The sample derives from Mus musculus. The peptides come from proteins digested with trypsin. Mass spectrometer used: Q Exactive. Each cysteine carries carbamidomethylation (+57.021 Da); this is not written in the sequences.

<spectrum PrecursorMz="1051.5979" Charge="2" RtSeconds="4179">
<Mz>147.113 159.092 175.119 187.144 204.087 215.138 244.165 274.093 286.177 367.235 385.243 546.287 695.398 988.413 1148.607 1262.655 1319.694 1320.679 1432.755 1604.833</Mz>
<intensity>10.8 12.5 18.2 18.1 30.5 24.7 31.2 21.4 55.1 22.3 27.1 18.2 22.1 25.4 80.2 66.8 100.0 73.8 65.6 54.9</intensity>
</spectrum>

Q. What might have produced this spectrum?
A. TLAVITAIGNPLNEPLFYR
Confidence: confident

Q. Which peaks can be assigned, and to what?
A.
ion	m/z
y1	175.119
a2	187.144
b2	215.138
b3	286.177
b4-18	367.235
b4	385.243
y9	1148.607
y10	1262.655
y12	1432.755
y14	1604.833

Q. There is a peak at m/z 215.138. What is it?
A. m/z: 215.138 | Ion: b2 | Description: the first 2 residues (TL), charge 1+